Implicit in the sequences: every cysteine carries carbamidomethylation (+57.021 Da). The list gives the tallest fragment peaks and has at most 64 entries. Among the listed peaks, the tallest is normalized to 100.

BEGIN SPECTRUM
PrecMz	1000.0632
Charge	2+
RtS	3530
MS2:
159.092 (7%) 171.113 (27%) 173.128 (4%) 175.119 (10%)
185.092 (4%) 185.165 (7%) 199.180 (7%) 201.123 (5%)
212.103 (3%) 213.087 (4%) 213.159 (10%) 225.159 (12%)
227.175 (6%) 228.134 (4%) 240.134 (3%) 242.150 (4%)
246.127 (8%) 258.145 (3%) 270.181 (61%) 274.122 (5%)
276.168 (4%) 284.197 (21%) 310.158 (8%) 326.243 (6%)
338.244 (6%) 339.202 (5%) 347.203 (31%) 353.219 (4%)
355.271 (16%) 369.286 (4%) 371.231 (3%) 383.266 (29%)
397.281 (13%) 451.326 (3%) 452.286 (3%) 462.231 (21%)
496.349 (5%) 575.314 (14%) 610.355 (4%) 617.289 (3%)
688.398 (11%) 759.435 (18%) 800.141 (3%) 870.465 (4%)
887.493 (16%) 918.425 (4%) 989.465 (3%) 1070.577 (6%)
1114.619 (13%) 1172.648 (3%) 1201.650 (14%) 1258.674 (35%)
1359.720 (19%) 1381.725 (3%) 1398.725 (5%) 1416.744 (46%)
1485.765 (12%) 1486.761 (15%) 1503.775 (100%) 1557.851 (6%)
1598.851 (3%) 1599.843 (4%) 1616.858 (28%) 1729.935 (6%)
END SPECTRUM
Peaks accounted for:
1503.78: y15
270.18: b3
1416.74: y14
1258.67: y12
347.20: y3
383.27: b4
1616.86: y16
171.11: b2
462.23: y4
284.20: int. AVL
1359.72: y13
759.44: y7
355.27: a4
887.49: y8
1486.76: y15-NH3
1201.65: y11
575.31: y5
397.28: int. AVLI
1114.62: y10
1485.77: y15-H2O
688.40: y6
175.12: y1
213.16: int. VL
199.18: int. LI-CO
185.17: int. VL-CO
326.24: int. VLI
227.18: int. LI
1729.94: y17
496.35: b5
1398.73: y14-H2O
201.12: int. IS
276.17: y2
870.47: y8-NH3
1599.84: y16-NH3
228.13: int. NL
173.13: int. IS-CO
242.15: int. LQ
1598.85: y16-H2O
240.13: int. ISG-H2O
258.15: int. ISG
371.23: int. LISG
Top candidate: VAVLISGTGSNLQALIDATR
Probability correct: 99%
Mass error: +0.4 ppm
Share of listed intensity explained: 85%
Bonds covered: 17 of 19
Neutral mass: 1998.112 Da

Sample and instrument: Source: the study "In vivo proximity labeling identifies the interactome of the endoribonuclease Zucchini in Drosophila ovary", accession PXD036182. The sample was sourced from Drosophila melanogaster. The sample: material: ovary; genotype: transgenic Zucchini-TurboID; treatment: bait: Zucchini-TurboID; extract: streptavidin-enriched biotinylated peptides. Proteolytic enzyme: trypsin. Data were collected with HCD fragmentation on Orbitrap Eclipse.